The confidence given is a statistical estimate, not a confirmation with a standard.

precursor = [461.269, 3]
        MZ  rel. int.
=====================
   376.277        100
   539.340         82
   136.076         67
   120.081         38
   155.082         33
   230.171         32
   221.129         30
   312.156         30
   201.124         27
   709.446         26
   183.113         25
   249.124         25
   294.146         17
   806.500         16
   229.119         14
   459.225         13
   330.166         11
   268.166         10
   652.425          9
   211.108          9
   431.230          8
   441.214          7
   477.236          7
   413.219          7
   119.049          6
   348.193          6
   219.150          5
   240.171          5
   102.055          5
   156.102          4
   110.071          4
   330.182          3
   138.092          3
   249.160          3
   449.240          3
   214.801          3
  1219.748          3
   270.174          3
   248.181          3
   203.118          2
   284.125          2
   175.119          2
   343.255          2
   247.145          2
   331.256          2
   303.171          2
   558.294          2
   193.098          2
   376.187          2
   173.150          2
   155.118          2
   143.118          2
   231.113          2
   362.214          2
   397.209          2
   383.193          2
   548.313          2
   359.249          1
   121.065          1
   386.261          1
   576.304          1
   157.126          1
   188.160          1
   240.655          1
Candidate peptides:
1. EVTFVPGLYK(tmt) - confident, 99%
Calculated monoisotopic mass: 1380.7856 Da
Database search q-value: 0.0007
Precursor neutral mass: 1380.785 Da
Order taken from the database: E1-V2
Identified fragments:
  376.277 y1
  539.340 y2
  270.174 y2++
  652.425 y3
  709.446 y4
  806.500 y5
  229.119 b2
  330.166 b3
  477.236 b4
  576.304 b5
  359.249 y1-NH3
  211.108 b2-H2O
  312.156 b3-H2O
  459.225 b4-H2O
  558.294 b5-H2O
  102.055 a1
  201.124 a2
  449.240 a4
  548.313 a5
  155.082 int(PG)
  219.150 int(FV-CO)
  221.129 int(TF-CO)
  231.113 int(TF-H2O)
  247.145 int(FV)
  249.124 int(TF)
  268.166 int(PGL)
  330.182 int(VTF-H2O)
  348.193 int(VTF)
  431.230 int(PGLY)
  120.081 immonium F
  136.076 immonium Y
  230.171 intact tag

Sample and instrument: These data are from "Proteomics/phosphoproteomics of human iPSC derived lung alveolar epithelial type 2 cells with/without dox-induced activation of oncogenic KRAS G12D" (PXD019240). Sample organism: Homo sapiens. Peptides were produced with trypsin as the protease. What were the spectra measured on? Q Exactive HF-X. Charge deconvolution was applied to those fragments whose charge was readable.